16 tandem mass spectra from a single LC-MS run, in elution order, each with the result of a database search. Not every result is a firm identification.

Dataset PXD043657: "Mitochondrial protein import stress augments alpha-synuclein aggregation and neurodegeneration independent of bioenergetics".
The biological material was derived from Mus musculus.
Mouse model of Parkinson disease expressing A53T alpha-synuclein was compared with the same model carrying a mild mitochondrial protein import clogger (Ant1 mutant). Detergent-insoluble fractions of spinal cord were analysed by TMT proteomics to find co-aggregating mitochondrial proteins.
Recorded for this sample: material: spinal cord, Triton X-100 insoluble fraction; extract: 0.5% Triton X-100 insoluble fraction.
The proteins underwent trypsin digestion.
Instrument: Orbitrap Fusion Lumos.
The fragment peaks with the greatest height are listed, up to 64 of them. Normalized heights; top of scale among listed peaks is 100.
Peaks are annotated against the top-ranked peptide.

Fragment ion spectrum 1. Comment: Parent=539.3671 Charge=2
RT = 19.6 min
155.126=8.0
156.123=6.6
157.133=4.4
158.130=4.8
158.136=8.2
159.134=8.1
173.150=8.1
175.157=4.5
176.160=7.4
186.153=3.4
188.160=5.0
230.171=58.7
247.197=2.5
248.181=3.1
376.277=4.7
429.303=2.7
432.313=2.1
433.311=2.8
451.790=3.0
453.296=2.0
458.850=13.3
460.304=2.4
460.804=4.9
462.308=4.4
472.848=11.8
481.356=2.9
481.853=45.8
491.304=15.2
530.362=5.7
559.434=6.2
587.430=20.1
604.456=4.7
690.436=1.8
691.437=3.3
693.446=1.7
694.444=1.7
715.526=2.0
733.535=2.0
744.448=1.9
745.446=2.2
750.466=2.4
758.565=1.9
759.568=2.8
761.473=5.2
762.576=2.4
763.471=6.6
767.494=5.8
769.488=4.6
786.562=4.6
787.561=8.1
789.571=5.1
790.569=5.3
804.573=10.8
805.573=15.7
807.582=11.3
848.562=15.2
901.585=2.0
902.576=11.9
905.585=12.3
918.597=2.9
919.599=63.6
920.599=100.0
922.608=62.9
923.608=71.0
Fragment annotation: none made
Candidate: not identified

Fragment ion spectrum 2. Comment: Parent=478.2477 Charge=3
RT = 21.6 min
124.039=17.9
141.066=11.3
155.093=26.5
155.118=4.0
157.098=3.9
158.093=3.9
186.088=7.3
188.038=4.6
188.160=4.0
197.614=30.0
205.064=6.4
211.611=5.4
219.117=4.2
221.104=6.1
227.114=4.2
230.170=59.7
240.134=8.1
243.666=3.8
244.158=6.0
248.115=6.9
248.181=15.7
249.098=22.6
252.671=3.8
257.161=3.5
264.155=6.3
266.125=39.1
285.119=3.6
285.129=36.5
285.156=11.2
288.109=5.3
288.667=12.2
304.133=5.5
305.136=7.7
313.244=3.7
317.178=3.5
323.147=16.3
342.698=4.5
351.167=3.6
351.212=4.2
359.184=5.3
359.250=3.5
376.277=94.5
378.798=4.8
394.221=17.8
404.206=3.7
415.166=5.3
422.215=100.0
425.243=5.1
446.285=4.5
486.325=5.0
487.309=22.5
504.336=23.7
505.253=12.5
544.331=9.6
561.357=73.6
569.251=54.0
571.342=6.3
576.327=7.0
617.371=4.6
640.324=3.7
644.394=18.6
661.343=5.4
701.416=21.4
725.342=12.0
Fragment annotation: none made
Candidate: none found

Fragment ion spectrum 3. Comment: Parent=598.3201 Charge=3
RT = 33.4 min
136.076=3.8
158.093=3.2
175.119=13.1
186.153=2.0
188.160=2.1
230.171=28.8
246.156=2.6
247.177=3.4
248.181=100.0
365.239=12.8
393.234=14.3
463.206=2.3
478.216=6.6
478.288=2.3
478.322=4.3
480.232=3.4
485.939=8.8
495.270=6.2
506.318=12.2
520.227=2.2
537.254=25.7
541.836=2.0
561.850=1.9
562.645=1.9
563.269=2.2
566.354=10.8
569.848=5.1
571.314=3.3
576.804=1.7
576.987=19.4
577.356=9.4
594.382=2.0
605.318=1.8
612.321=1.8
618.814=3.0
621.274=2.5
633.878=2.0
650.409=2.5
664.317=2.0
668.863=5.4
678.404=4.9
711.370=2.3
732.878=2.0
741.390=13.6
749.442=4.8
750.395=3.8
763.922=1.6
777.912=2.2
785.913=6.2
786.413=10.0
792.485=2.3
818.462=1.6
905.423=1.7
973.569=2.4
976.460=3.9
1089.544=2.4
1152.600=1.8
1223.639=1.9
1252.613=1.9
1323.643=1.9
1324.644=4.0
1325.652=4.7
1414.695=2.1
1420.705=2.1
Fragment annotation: none made
Candidate: none found

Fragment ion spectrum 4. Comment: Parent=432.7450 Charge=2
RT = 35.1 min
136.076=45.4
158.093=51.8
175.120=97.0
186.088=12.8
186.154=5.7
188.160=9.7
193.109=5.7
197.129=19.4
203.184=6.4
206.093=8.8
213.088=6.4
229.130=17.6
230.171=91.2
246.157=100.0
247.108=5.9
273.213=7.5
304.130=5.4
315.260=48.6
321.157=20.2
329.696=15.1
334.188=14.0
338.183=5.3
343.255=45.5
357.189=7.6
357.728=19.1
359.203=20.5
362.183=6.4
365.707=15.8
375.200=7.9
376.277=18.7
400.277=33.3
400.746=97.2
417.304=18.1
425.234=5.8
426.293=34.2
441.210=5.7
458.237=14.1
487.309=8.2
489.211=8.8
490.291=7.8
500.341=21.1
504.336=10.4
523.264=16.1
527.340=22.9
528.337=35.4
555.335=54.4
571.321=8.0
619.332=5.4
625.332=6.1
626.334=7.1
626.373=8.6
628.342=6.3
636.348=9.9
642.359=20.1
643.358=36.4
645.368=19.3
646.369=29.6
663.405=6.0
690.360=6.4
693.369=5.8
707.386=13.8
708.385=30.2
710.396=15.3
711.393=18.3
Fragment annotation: none made
Candidate: unidentified

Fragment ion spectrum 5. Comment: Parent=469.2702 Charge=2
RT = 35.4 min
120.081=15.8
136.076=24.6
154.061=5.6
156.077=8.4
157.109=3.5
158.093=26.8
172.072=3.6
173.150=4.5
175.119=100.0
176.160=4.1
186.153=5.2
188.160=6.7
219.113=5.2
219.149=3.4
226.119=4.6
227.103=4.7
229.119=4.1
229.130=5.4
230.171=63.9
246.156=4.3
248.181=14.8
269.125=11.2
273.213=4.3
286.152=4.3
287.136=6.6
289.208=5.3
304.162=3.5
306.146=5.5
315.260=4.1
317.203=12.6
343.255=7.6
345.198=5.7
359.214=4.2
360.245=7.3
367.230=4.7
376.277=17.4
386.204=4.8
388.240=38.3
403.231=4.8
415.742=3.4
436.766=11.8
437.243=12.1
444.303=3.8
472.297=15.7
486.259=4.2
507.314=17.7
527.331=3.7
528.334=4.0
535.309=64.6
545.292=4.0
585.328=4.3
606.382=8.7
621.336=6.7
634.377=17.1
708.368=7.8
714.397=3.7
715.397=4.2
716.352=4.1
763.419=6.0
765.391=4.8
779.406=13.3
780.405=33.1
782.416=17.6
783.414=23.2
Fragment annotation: none made
Candidate: no confident match

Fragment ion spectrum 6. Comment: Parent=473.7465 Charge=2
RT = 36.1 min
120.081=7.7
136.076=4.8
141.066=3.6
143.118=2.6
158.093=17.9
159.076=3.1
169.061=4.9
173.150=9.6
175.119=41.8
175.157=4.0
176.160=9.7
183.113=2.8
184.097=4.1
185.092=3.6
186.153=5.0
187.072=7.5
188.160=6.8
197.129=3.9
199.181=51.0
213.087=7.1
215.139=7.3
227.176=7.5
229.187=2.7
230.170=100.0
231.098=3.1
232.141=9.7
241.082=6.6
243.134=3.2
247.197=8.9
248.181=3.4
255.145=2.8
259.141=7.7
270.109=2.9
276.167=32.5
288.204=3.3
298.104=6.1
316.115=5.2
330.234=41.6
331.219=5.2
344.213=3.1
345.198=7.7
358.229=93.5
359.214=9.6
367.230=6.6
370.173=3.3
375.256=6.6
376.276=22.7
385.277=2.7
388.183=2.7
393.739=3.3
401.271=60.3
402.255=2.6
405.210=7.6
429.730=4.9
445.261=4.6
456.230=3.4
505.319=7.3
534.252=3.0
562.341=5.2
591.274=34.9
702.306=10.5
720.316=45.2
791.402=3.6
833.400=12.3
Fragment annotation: none made
Candidate: unassigned

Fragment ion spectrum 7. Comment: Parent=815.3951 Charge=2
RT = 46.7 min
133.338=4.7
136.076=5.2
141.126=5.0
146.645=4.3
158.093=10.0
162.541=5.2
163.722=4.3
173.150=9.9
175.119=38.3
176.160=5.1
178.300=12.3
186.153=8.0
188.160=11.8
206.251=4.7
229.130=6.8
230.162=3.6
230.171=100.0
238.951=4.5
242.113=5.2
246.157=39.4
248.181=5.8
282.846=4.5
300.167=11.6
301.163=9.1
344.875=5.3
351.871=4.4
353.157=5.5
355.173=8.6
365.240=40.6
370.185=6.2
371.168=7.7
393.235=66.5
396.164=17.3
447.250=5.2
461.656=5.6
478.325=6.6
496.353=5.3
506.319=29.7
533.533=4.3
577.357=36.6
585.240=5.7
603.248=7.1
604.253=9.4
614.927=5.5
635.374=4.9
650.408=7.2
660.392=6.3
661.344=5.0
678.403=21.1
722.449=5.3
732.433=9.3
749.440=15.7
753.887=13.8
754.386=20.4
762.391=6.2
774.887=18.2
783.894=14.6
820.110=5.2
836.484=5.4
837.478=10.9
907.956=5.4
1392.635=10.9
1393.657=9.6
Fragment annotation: none made
Candidate: not identified

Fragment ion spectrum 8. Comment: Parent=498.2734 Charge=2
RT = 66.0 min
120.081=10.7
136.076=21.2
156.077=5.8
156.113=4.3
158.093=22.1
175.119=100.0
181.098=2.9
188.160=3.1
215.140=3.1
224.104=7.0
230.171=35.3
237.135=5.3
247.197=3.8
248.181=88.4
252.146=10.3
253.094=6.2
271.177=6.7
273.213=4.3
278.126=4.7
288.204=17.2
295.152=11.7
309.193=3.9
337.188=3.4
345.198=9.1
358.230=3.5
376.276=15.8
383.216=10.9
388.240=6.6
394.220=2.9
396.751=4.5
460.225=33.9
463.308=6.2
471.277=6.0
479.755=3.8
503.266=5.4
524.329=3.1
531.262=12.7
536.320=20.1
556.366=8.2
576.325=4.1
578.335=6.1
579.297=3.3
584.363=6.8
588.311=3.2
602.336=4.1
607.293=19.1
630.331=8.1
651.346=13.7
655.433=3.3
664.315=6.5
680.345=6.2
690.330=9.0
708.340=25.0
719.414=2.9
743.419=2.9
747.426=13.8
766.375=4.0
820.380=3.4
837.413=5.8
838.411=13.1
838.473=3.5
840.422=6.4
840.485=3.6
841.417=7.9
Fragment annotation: none made
Candidate: not identified

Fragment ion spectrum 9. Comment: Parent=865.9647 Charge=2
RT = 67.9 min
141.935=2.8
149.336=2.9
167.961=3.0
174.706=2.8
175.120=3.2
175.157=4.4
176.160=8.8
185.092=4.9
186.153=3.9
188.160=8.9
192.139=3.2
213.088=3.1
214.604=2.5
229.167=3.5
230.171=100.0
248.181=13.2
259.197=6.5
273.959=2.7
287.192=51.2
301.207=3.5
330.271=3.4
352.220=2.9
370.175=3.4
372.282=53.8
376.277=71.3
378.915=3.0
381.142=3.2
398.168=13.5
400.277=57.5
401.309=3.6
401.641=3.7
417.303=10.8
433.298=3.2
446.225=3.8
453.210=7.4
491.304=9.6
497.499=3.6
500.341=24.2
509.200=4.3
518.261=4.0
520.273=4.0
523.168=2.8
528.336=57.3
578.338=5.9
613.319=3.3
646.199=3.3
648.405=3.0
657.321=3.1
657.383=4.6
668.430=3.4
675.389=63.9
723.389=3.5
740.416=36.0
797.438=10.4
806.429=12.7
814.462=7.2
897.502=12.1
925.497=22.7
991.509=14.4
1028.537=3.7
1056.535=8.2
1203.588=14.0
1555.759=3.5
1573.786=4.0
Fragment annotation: none made
Candidate: no peptide assigned

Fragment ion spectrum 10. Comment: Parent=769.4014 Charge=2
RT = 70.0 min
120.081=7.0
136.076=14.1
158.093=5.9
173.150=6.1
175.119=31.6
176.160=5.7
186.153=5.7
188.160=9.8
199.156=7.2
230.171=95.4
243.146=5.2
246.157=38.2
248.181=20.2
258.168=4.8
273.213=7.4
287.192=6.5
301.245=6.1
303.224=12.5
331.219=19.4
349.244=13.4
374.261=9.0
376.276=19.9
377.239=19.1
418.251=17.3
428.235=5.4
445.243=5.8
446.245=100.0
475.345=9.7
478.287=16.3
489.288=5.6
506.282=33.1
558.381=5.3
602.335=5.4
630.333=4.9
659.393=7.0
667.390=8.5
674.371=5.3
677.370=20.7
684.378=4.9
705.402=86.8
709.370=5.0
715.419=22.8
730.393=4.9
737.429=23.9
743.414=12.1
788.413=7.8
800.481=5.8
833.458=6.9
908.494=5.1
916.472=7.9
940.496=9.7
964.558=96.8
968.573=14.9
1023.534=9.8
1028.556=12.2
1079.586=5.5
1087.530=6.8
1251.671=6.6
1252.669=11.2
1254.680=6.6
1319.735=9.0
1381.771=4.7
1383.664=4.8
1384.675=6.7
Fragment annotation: none made
Candidate: no confident match

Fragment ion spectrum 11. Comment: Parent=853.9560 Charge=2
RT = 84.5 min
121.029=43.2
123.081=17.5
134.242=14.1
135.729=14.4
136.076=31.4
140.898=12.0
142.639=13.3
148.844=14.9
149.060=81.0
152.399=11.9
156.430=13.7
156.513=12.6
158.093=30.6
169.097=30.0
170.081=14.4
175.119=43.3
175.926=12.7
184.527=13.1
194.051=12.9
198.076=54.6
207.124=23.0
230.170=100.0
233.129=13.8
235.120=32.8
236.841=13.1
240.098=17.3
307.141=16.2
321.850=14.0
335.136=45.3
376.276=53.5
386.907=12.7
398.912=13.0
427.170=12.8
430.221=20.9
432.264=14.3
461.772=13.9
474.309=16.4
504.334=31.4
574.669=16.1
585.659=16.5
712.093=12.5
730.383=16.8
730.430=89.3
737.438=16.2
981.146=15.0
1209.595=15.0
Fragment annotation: none made
Candidate: none found

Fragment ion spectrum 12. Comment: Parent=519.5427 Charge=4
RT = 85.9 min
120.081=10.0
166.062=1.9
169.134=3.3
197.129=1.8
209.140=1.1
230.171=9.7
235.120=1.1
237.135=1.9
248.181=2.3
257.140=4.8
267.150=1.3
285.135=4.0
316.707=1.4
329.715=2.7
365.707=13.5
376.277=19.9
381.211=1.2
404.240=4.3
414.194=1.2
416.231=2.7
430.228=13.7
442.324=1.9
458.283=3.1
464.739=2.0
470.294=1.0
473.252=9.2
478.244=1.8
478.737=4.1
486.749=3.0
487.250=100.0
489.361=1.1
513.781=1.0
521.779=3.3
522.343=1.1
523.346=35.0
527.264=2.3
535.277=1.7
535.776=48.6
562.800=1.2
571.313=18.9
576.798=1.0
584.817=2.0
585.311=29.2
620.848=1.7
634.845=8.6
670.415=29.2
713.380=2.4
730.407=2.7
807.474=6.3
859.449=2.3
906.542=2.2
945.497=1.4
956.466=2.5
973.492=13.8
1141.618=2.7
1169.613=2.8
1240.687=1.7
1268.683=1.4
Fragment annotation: none made
Candidate: no reliable match

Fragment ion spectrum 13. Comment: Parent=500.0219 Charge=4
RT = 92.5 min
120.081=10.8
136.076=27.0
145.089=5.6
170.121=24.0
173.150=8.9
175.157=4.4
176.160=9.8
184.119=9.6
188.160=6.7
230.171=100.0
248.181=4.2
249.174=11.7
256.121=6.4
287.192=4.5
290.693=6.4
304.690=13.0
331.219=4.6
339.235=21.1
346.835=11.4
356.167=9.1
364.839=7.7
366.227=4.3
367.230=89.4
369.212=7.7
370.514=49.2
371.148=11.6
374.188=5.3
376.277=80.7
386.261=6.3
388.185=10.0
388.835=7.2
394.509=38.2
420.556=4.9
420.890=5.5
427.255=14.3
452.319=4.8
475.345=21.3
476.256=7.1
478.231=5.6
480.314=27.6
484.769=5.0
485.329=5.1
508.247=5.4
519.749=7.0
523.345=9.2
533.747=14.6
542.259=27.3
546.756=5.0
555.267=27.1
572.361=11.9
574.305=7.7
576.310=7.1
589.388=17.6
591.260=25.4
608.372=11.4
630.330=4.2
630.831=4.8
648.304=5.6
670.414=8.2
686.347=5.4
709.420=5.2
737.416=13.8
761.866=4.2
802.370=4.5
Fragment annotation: none made
Candidate: no confident match

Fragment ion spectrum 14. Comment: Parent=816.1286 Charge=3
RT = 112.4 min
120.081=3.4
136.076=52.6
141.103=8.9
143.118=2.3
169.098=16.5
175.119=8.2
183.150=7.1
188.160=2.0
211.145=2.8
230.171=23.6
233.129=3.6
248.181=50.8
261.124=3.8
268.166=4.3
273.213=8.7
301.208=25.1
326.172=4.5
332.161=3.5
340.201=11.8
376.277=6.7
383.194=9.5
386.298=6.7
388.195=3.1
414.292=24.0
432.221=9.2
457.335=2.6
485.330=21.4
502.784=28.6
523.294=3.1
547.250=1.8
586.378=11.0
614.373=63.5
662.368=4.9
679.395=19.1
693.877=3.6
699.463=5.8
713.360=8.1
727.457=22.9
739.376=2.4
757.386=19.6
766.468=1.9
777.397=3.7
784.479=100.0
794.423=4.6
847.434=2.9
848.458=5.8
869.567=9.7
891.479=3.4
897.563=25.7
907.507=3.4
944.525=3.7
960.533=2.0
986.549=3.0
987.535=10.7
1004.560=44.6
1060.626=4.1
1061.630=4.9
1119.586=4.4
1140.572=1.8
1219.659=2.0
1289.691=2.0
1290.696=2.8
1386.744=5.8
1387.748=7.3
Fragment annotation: none made
Candidate: unknown

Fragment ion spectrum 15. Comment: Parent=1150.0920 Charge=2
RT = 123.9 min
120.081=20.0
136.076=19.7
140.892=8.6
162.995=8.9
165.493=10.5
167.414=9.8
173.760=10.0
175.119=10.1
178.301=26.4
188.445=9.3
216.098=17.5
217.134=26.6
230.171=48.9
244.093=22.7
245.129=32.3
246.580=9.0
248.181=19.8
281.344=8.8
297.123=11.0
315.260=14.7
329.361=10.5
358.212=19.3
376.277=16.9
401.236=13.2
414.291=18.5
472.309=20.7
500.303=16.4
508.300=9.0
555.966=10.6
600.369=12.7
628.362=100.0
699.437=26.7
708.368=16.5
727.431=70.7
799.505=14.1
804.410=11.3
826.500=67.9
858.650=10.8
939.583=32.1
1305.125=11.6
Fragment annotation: none made
Candidate: no reliable match

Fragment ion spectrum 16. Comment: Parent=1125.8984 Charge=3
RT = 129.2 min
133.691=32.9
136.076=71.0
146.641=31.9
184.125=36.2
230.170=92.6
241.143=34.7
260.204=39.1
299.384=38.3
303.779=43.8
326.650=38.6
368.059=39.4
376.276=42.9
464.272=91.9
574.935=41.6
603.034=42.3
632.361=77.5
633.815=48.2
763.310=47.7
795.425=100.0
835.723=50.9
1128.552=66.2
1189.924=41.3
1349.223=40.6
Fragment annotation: none made
Candidate: unknown